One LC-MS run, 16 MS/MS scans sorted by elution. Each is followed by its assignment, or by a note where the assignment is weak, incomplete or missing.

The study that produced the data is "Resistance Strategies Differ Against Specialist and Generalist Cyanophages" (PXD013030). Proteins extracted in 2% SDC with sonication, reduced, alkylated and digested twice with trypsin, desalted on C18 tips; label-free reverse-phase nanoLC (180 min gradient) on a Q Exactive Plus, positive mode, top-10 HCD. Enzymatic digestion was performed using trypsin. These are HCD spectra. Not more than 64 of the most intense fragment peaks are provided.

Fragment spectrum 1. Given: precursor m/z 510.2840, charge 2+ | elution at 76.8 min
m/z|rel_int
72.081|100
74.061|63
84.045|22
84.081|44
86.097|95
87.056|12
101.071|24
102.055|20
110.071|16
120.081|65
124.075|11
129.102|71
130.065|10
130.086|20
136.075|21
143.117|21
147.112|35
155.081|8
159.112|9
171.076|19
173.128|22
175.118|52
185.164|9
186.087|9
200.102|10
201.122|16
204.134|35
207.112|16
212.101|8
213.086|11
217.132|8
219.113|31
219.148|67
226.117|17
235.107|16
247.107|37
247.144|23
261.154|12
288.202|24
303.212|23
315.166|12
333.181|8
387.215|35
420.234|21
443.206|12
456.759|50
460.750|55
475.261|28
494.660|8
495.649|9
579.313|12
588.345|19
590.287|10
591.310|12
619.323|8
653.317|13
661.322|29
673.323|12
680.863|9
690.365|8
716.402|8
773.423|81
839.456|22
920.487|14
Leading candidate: VFGQIK(+57.02)DR
Est. probability: 60%
Other candidates: VFGQIKD(+57.02)R (confidence 15%)
Precursor neutral mass: 1018.553 Da
Ion assignments for the first candidate: 175.118 is y1 +R; 475.261 is y3 +K(+57.02)D; 588.345 is y4 +I; 716.402 is y5 +Q; 773.423 is y6 +G; 387.215 is y6++; 920.487 is y7 +F; 460.750 is y7++; 247.144 is b2 +VF; 219.148 is a2; 72.081 is Imm-V; 84.045 is Imm-Q-NH3; 86.097 is Imm-L/I; 101.071 is Imm-Q; 120.081 is Imm-F

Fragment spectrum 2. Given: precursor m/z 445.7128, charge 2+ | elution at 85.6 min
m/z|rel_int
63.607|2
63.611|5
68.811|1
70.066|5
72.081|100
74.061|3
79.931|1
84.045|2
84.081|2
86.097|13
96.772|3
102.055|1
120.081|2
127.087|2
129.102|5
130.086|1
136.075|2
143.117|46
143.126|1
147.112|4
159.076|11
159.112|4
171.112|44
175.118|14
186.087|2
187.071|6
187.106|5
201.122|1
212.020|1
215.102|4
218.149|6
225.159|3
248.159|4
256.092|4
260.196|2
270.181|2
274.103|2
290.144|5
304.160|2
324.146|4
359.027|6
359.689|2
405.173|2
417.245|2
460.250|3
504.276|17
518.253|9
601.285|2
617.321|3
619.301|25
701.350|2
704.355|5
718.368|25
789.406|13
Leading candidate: DASVLDDR
Est. probability: 90%
Chemical formula: C35H59N11O16
Theoretical neutral mass: 889.4141 Da
Intensity explained: 40%
Precursor neutral mass: 889.411 Da
Cleavage: one end was not made by the enzyme
Ion assignments: 175.118 is y1 +R; 290.144 is y2 +D; 405.173 is y3 +D; 518.253 is y4 +L; 617.321 is y5 +V; 704.355 is y6 +S; 187.071 is b2 +DA; 274.103 is b3 +S; 601.285 is b6 +VLD; 256.092 is b3-H2O; 159.076 is a2; 72.081 is Imm-V; 86.097 is Imm-L/I

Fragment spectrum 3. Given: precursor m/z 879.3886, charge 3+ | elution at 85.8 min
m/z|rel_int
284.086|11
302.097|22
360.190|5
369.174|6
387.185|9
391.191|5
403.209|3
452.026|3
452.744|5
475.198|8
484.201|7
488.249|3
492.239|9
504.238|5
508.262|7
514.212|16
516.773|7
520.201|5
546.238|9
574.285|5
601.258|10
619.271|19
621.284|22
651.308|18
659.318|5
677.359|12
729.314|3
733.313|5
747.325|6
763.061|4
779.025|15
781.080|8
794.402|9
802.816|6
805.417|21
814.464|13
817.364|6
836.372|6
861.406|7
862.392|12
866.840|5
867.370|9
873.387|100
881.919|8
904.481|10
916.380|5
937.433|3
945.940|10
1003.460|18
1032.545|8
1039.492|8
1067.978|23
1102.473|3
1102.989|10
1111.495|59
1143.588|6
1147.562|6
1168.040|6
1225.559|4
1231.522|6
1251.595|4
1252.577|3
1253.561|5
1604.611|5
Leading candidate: EGDLSEDQSRDEQDQVQK(+57.02)TTDR
Est. probability: 90%
Chemical formula: C102H166N34O48
Theoretical neutral mass: 2635.1594 Da
Intensity explained: 64%
Precursor neutral mass: 2635.144 Da
Ion assignments: 391.191 is y3 +TDR; 492.239 is y4 +T; 677.359 is y5 +K(+57.02); 805.417 is y6 +Q; 403.209 is y6++; 904.481 is y7 +V; 452.744 is y7++; 1032.545 is y8 +Q; 516.773 is y8++; 1147.562 is y9 +D; 574.285 is y9++; 881.919 is y14++; 945.940 is y15++ +Q; 1003.460 is y16++ +D; 1067.978 is y17++ +E; 1111.495 is y18++ +S; 1168.040 is y19++ +L; 779.025 is y19+++; 1225.559 is y20++ +D; 817.364 is y20+++; 836.372 is y21+++ +G; 302.097 is b3 +EGD; 1604.611 is b14; 802.816 is b14++; 866.840 is b15++ +Q; 916.380 is b16++ +V; 1231.522 is b21++; 508.262 is y8-NH3++; 937.433 is y15-NH3++; 1102.473 is y18-H2O++; 1102.989 is y18-NH3++; 284.086 is b3-H2O; 484.201 is b5-H2O; 873.387 is parent-H2O+++

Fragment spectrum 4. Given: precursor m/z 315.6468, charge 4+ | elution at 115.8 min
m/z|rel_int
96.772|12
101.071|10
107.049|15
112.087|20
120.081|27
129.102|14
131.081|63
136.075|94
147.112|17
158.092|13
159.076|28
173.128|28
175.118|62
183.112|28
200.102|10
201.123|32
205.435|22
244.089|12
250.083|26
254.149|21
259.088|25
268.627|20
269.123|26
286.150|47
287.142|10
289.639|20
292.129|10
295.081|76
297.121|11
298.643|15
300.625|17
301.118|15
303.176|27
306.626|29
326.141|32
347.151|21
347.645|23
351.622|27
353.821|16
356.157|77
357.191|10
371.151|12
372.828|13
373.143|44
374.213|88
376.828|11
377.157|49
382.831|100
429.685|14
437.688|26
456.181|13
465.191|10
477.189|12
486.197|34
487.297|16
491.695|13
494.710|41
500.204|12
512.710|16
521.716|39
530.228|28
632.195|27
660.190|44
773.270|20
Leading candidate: LSANYDAIAQR plus a calcium ion in place of two protons (+37.947 Da), site not determined
Est. probability: 90%
Precursor neutral mass: 1258.558 Da
Ion assignments: 175.118 is y1 +R; 303.176 is y2 +Q; 374.213 is y3 +A; 487.297 is y4 +I; 356.157 is y6++ +D(+37.95)A; 437.688 is y7++ +Y; 494.710 is y8++ +N; 530.228 is y9++ +A; 201.123 is b2 +LS; 773.270 is b7; 158.092 is y1-NH3; 286.150 is y2-NH3; 357.191 is y3-NH3; 347.151 is y6-H2O++; 347.645 is y6-NH3++; 486.197 is y8-NH3++; 521.716 is y9-NH3++; 183.112 is b2-H2O; 254.149 is b3-H2O; 173.128 is a2; 131.081 is internal-SA-CO; 159.076 is internal-SA; 200.102 is internal-AQ; 101.071 is Imm-Q; 112.087 is Imm-R-NH3; 136.075 is Imm-Y

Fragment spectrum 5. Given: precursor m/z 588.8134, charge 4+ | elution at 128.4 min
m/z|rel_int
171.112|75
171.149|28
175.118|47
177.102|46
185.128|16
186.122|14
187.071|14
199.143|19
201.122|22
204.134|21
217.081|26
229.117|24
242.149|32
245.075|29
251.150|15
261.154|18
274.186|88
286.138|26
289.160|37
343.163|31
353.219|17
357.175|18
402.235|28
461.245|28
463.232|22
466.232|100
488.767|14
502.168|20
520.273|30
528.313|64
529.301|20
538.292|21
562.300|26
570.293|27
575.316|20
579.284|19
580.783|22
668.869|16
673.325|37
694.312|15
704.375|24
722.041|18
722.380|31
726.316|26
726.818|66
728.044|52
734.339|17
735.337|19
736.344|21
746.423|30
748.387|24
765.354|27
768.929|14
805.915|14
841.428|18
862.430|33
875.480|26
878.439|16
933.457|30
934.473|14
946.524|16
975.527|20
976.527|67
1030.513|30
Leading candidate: AVAIMK(+57.02)ASATAHIGETNTPGLGGK
Est. probability: 30%
Other candidates: AVAIM(+57.02)KASATAHIGETNTPGLGGK (confidence 5%)
Precursor neutral mass: 2351.224 Da
Ion assignments for the first candidate: 204.134 is y2 +GK; 261.154 is y3 +G; 528.313 is y6 +PGL; 1030.513 is y11; 805.915 is y17++; 841.428 is y18++ +A; 704.375 is y21+++ +IMK(+57.02); 728.044 is y22+++ +A; 171.112 is b2 +AV; 242.149 is b3 +A; 862.430 is b17++; 186.122 is y2-H2O

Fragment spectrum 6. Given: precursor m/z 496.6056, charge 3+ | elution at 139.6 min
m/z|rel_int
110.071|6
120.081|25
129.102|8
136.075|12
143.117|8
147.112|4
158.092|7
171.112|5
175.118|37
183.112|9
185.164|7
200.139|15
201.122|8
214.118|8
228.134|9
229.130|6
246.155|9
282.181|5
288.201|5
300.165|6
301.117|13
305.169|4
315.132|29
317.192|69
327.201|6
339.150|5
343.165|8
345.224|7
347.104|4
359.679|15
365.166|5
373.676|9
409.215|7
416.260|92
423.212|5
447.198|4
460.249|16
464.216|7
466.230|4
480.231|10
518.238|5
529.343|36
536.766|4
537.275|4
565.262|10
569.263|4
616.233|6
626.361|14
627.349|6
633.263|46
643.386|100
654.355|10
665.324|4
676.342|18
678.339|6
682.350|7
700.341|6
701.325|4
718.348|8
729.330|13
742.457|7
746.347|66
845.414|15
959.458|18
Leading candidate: (+57.02)-M(+15.99)NKADLVNLVAAR
Est. probability: 45%
Other candidates: M(+15.99)NK(+57.02)ADLVNLVAAR (confidence 25%)
Precursor neutral mass: 1486.795 Da
Ion assignments for the first candidate: 175.118 is y1 +R; 246.155 is y2 +A; 317.192 is y3 +A; 416.260 is y4 +V; 529.343 is y5 +L; 643.386 is y6 +N; 742.457 is y7 +V; 447.198 is b3 +(+57.02)-M(+15.99)NK; 518.238 is b4 +A; 633.263 is b5 +D; 746.347 is b6 +L; 373.676 is b6++; 845.414 is b7 +V; 423.212 is b7++; 959.458 is b8 +N; 480.231 is b8++; 158.092 is y1-NH3; 229.130 is y2-NH3; 300.165 is y3-NH3; 626.361 is y6-NH3; 569.263 is b5-CH4SO; 616.233 is b5-NH3; 682.350 is b6-CH4SO; 365.166 is b6-NH3++; 718.348 is a6; 143.117 is internal-VA-CO; 171.112 is internal-VA; 200.139 is internal-KA; 214.118 is internal-VN; 228.134 is internal-NL; 327.201 is internal-LVN

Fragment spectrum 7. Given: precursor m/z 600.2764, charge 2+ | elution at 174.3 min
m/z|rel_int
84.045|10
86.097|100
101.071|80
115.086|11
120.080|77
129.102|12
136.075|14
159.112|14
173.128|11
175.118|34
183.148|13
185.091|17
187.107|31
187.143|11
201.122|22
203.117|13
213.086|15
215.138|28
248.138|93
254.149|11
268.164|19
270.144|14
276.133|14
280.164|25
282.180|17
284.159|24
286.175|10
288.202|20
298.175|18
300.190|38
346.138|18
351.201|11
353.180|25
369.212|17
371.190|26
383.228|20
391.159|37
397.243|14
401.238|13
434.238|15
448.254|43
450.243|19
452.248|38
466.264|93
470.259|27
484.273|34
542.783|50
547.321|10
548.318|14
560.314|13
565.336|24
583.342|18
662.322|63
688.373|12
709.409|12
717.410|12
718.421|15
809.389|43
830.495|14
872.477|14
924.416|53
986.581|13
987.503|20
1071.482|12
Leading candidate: (+57.02)-AFDFPDQFR
Est. probability: 85%
Chemical formula: C56H74N14O16
Theoretical neutral mass: 1198.5407 Da
Intensity explained: 32%
Precursor neutral mass: 1198.538 Da
Ion assignments: 175.118 is y1 +R; 450.243 is y3 +QF; 662.322 is y5 +PD; 809.389 is y6 +F; 924.416 is y7 +D; 1071.482 is y8 +F; 276.133 is b2 +(+57.02)-AF; 391.159 is b3 +D; 101.071 is a1; 248.138 is a2; 84.045 is Imm-Q-NH3; 120.080 is Imm-F

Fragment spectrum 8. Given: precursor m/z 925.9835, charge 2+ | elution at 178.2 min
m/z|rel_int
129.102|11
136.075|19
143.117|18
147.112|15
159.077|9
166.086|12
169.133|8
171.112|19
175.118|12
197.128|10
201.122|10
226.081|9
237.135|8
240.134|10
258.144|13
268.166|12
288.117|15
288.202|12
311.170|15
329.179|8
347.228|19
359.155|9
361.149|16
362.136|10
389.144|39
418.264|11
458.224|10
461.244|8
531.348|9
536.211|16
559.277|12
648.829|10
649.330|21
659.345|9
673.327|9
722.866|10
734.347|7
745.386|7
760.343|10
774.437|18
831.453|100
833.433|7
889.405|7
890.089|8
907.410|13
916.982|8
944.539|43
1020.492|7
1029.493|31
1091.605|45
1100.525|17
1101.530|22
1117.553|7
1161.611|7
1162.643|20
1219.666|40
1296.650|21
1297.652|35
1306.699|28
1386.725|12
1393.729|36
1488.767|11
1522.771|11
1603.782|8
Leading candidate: unidentified
Precursor neutral mass: 1849.952 Da

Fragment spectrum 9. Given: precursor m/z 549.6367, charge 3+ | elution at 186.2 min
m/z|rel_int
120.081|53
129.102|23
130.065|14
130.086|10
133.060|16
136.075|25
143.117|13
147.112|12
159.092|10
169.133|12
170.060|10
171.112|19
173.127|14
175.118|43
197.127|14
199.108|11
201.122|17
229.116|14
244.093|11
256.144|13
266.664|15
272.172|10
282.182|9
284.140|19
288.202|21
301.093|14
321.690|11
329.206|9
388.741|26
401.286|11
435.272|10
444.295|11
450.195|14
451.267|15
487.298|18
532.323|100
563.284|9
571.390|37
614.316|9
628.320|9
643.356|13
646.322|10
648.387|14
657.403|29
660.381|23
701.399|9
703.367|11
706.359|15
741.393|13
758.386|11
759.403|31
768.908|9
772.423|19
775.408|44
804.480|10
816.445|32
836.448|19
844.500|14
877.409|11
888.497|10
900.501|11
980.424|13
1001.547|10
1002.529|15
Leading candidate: (+57.02)-LKEMSLLDQPFIR
Est. probability: 60%
Other candidates: LK(+57.02)EMSLLDQPFIR (confidence 10%)
Precursor neutral mass: 1645.888 Da
Ion assignments for the first candidate: 175.118 is y1 +R; 288.202 is y2 +I; 435.272 is y3 +F; 532.323 is y4 +P; 266.664 is y4++; 660.381 is y5 +Q; 775.408 is y6 +D; 888.497 is y7 +L; 171.112 is b1 +(+57.02)-L; 646.322 is b5; 759.403 is b6 +L; 643.356 is y5-NH3; 758.386 is y6-NH3; 282.182 is b2-NH3; 628.320 is b5-H2O; 741.393 is b6-H2O; 143.117 is a1; 120.081 is Imm-F

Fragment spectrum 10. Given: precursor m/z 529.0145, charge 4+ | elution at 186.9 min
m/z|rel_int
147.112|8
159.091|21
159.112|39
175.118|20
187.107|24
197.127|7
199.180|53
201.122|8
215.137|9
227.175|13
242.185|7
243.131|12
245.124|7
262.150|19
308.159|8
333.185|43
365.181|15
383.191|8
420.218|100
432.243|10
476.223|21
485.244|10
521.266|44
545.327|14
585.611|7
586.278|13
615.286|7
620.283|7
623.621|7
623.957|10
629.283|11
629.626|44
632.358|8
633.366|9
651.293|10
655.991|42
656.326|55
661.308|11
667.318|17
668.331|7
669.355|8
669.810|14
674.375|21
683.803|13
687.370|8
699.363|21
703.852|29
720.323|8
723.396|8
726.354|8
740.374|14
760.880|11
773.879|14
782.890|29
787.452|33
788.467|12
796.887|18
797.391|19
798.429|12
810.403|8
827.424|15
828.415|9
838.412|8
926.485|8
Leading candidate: LIDQDKVPVVFGGWTSASR + a calcium ion in place of two protons (+37.947 Da) (site open)
Est. probability: 40%
Precursor neutral mass: 2112.029 Da
Ion assignments: 175.118 is y1 +R; 262.150 is y2 +S; 333.185 is y3 +A; 420.218 is y4 +S; 521.266 is y5 +T; 629.626 is y17+++; 667.318 is y18+++ +I; 227.175 is b2 +LI; 703.852 is b13++; 796.887 is b14++ +W; 245.124 is y2-NH3; 476.223 is y9-NH3++; 838.412 is b15-H2O++; 199.180 is a2; 197.127 is internal-VP; 159.091 is Imm-W; 797.391 is b14++ isotope

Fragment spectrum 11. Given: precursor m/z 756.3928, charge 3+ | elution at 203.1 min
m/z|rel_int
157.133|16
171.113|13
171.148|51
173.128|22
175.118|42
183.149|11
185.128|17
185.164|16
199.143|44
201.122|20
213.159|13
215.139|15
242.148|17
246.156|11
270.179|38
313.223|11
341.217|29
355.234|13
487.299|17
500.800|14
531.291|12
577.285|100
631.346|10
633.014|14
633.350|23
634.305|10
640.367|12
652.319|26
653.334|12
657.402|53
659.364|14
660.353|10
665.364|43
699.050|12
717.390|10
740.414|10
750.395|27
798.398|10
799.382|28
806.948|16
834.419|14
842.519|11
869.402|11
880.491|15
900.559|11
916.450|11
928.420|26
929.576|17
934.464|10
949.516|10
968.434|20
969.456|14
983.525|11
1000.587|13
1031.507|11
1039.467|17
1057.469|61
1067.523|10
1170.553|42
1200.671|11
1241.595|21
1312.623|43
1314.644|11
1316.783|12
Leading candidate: GDTPHFDVVVAEASK(+57.02)GIAAVAR
Est. probability: 90%
Chemical formula: C99H159N29O32
Theoretical neutral mass: 2266.1706 Da
Intensity explained: 32%
Precursor neutral mass: 2266.157 Da
Ion assignments: 175.118 is y1 +R; 246.156 is y2 +A; 487.299 is y5 +AAV; 657.402 is y7 +GI; 842.519 is y8 +K(+57.02); 1000.587 is y10 +AS; 500.800 is y10++; 1200.671 is y12 +AE; 806.948 is y16++; 880.491 is y17++ +F; 665.364 is y19+++ +PH; 699.050 is y20+++ +T; 968.434 is b9; 1067.523 is b10 +V; 634.305 is b12++ +AE; 834.419 is b16++; 640.367 is y7-NH3; 750.395 is parent-H2O+++; 242.148 is internal-GIA; 270.179 is internal-VVA; 355.234 is internal-IAAV

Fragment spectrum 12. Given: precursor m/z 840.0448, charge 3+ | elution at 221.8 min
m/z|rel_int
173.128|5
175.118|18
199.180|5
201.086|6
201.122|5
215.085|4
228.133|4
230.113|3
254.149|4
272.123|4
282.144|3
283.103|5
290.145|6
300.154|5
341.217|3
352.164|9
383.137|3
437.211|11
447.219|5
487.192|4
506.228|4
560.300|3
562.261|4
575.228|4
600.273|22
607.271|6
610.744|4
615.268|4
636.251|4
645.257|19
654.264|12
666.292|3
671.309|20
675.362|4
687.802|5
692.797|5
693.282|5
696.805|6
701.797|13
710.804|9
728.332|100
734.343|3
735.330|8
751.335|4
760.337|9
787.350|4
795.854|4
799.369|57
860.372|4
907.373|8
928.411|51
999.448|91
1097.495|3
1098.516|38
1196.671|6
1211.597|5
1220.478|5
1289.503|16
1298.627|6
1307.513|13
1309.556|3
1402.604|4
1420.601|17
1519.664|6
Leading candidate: K(+114.03)METTQGDC(+57.02)AALVAEAGAYFDR
Est. probability: 55%
Precursor neutral mass: 2517.113 Da
Ion assignments: 175.118 is y1 +R; 290.145 is y2 +D; 437.211 is y3 +F; 600.273 is y4 +Y; 671.309 is y5 +A; 728.332 is y6 +G; 799.369 is y7 +A; 928.411 is y8 +E; 999.448 is y9 +A; 1098.516 is y10 +V; 1211.597 is y11 +L; 1307.513 is b11; 654.264 is b11++; 1420.601 is b12 +L; 710.804 is b12++; 1519.664 is b13 +V; 760.337 is b13++; 795.854 is b14++ +A; 860.372 is b15++ +E; 1289.503 is b11-H2O; 645.257 is b11-H2O++; 701.797 is b12-H2O++; 751.335 is b13-H2O++; 787.350 is b14-NH3++; 201.086 is internal-AE; 230.113 is internal-TQ; 272.123 is internal-AEA; 282.144 is internal-VAE-H2O; 300.154 is internal-VAE

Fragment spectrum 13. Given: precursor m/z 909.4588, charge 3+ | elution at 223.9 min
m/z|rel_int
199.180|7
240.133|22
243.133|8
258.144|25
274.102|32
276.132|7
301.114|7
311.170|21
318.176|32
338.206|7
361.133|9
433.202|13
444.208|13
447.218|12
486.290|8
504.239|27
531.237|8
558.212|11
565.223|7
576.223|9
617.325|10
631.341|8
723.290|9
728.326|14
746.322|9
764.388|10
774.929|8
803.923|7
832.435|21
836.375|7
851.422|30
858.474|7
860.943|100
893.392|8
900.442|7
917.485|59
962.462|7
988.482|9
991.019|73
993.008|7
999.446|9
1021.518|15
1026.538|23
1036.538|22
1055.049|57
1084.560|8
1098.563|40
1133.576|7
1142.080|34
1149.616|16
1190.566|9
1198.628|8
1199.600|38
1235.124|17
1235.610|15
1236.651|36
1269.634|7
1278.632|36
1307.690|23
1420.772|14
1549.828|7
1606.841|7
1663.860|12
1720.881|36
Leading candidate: AVSADSSGAFIGGGELASLK(+57.02)SFIADGNK
Est. probability: 90%
Chemical formula: C118H188N32O42
Theoretical neutral mass: 2725.3559 Da
Intensity explained: 80%
Precursor neutral mass: 2725.355 Da
Ion assignments: 318.176 is y3 +GNK; 433.202 is y4 +D; 504.239 is y5 +A; 617.325 is y6 +I; 764.388 is y7 +F; 851.422 is y8 +S; 1036.538 is y9 +K(+57.02); 1149.616 is y10 +L; 1236.651 is y11 +S; 1307.690 is y12 +A; 1420.772 is y13 +L; 1549.828 is y14 +E; 1606.841 is y15 +G; 803.923 is y15++; 1663.860 is y16 +G; 832.435 is y16++; 1720.881 is y17 +G; 860.943 is y17++; 917.485 is y18++ +I; 991.019 is y19++ +F; 1026.538 is y20++ +A; 1055.049 is y21++ +G; 1098.563 is y22++ +S; 1142.080 is y23++ +S; 1199.600 is y24++ +D; 1278.632 is y26++ +SA; 258.144 is b3 +AVS; 444.208 is b5 +AD; 531.237 is b6 +S; 746.322 is b9 +SGA; 893.392 is b10 +F; 1133.576 is y23-NH3++; 240.133 is b3-H2O; 311.170 is b4-H2O; 243.133 is internal-EL; 274.102 is internal-SAD; 276.132 is internal-GAF; 301.114 is internal-GGGE; 361.133 is internal-SADS

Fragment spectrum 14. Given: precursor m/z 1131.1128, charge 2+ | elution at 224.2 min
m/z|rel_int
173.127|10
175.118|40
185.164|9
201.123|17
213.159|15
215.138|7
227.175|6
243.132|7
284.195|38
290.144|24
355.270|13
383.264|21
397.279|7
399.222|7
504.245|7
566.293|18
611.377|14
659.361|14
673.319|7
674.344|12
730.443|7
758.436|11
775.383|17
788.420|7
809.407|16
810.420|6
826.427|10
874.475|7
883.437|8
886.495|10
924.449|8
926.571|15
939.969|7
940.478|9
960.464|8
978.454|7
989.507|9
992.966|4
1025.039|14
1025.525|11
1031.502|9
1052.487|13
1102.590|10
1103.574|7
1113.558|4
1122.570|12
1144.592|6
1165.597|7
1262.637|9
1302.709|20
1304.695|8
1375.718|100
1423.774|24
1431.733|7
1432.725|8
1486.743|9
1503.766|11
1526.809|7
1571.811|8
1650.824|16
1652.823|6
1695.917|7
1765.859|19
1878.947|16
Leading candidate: unknown
Precursor neutral mass: 2260.211 Da

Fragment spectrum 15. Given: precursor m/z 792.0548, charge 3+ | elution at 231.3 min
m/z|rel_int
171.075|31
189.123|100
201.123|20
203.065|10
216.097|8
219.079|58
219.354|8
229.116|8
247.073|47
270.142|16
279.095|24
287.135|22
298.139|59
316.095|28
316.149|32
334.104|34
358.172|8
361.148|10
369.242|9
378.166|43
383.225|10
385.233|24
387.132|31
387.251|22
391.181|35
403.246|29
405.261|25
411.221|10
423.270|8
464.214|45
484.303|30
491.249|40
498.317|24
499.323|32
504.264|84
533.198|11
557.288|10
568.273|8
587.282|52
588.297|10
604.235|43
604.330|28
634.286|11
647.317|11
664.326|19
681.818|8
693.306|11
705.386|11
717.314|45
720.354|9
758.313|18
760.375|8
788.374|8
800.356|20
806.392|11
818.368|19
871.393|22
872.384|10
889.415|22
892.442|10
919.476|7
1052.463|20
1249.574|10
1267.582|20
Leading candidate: DMSAQALTAYNTLLDYVIN(+0.98)SLG
Est. probability: 90%
Chemical formula: C104H164N24O37S
Theoretical neutral mass: 2373.1410 Da
Intensity explained: 60%
Precursor neutral mass: 2373.143 Da
Ion assignments: 189.123 is y2 +LG; 391.181 is y4 +N(+0.98)S; 504.264 is y5 +I; 247.073 is b2 +DM; 334.104 is b3 +S; 533.198 is b5 +AQ; 604.235 is b6 +A; 717.314 is b7 +L; 818.368 is b8 +T; 889.415 is b9 +A; 1052.463 is b10 +Y; 316.095 is b3-H2O; 387.132 is b4-H2O; 800.356 is b8-H2O; 871.393 is b9-H2O; 872.384 is b9-NH3; 219.079 is a2; 201.123 is internal-SL; 203.065 is internal-N(+0.98)S; 216.097 is internal-NT; 229.116 is internal-LD; 279.095 is internal-DY; 287.135 is internal-SAQ; 298.139 is internal-IN(+0.98)S-H2O; 316.149 is internal-IN(+0.98)S; 358.172 is internal-SAQA; 378.166 is internal-DYV; 491.249 is internal-LDYV

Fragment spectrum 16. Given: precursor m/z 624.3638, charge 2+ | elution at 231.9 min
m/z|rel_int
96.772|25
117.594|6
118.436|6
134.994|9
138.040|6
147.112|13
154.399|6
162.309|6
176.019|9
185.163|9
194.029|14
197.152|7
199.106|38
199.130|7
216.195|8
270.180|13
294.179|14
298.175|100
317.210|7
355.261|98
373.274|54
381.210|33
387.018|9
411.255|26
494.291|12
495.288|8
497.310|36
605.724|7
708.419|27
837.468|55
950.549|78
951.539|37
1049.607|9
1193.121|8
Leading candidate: (+27.99)-AVVLETLLSFK
Est. probability: 85%
Chemical formula: C59H98N12O17
Theoretical neutral mass: 1246.7173 Da
Intensity explained: 52%
Precursor neutral mass: 1246.713 Da
Ion assignments: 147.112 is y1 +K; 294.179 is y2 +F; 381.210 is y3 +S; 494.291 is y4 +L; 708.419 is y6 +TL; 837.468 is y7 +E; 950.549 is y8 +L; 1049.607 is y9 +V; 199.106 is b2 +(+27.99)-AV; 298.175 is b3 +V; 411.255 is b4 +L; 270.180 is a3